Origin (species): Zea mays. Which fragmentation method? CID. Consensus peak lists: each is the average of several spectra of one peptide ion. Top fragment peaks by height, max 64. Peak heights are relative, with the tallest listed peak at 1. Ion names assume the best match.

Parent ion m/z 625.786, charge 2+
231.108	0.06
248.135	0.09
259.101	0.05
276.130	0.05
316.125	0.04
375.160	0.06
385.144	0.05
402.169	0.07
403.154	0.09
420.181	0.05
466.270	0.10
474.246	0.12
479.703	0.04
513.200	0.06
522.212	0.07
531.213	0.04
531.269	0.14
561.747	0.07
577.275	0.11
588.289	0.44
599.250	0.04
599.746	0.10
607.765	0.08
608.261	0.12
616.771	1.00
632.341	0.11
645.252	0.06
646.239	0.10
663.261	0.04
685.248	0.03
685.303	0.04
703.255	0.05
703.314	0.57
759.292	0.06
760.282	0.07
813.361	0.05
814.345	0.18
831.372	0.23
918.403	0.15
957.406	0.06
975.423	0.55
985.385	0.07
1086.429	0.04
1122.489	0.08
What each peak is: prec-H2O^2+ = 616.77 | y7 = 703.31 | y10 = 975.42 | y6 = 588.29 | y8 = 831.37 | y8-NH3 = 814.35 | y9 = 918.40 | y5 = 531.27 | y4 = 474.25 | b6-NH3 = 646.24 | a2 = 248.14 | b4-NH3 = 403.15 | y11 = 1122.49 | b4-H2O = 402.17 | y11^2+ = 561.75 | b8-NH3 = 760.28 | b10-H2O = 985.39 | b8-H2O = 759.29 | y10-H2O = 957.41 | b6-H2O = 645.25 | b2-NH3 = 259.10 | y8-H2O = 813.36 | b4 = 420.18 | b2 = 276.13 | b7-NH3 = 703.26 | y7-H2O = 685.30 | b5-NH3 = 531.21 | y10-NH3^2+ = 479.70 | b6 = 663.26 | b3-NH3 = 316.13 | b11-H2O = 1086.43
Match: QFGSQDGGPETK, secure
PTMs: none | Formula: C52H79N15O21 | Calculated monoisotopic mass: 1249.5575 Da | Matched intensity: 83% | Backbone bonds with an ion: 8 of 11 | Residues the ladder does not order: P9-K12